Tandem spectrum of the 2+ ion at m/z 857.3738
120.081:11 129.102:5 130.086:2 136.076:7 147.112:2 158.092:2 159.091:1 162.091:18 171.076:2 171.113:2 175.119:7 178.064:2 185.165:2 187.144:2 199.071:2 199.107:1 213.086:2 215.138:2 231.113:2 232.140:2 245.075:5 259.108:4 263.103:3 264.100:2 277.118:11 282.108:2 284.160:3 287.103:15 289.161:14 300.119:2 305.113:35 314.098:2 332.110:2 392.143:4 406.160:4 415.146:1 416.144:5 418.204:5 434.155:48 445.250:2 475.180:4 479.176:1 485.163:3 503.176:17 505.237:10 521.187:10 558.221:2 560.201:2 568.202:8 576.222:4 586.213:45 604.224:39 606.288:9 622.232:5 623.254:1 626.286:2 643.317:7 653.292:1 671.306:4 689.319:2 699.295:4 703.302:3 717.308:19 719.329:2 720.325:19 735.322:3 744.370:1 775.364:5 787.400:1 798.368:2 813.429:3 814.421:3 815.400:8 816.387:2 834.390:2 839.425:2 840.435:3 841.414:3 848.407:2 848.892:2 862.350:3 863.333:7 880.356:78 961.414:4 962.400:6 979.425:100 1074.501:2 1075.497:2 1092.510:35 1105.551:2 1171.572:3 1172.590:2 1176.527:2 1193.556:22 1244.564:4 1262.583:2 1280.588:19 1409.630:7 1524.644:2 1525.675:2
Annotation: {"979.425": "y9+", "880.356": "y8+", "434.155": "b3+", "604.224": "b5-H2O+", "1092.510": "y10+", "305.113": "b2+", "1193.556": "y11+", "717.308": "b6-H2O+", "720.325": "y7+", "1280.588": "y12+", "162.091": "a1+", "503.176": "b4-H2O+", "287.103": "b2-H2O+", "289.161": "y3+", "120.081": "immonium F", "277.118": "a2+", "505.237": "y5+", "521.187": "b4+", "606.288": "y6+", "1409.630": "y13+", "863.333": "y8-NH3+", "175.119": "y1+", "962.400": "y9-NH3+", "245.075": "internal-DE", "622.232": "b5+", "418.204": "y4+", "416.144": "b3-H2O+", "406.160": "a3+", "961.414": "y9-H2O+", "703.302": "y7-NH3+", "735.322": "b6+", "862.350": "y8-H2O+", "834.390": "b7+", "1262.583": "y12-H2O+", "1075.497": "y10-H2O+ isotope", "232.140": "y2+", "1074.501": "y10-H2O+", "1524.644": "y14+", "332.110": "internal-DES", "187.144": "internal-TI-CO", "158.092": "y1-NH3+", "1176.527": "y11-NH3+", "215.138": "internal-TI", "314.098": "internal-DES-H2O"}
Potential peptides: {"(ac)-FDESTIVC(cam)NTSEGGR": "strong, 85%", "something else": "very weak, 15%"}
Molecular formula: C69H108N20O29S
Protein: Galectin-2 (Lgals2, Q9CQW5)
Protein positions: 50-64
Organism: Mus musculus
Measured neutral mass: 1712.733 Da

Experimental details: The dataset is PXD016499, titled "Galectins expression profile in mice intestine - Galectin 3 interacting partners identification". The origin of the sample is Mus musculus. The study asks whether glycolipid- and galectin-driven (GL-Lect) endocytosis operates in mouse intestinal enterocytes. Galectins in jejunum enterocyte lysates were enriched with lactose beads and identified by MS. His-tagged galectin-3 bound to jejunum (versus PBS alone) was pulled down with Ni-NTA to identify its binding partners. Recorded for this sample: strain: C57BL/6; material: jejunum enterocytes. Cleaved with trypsin. For these spectra the fragmentation method was HCD.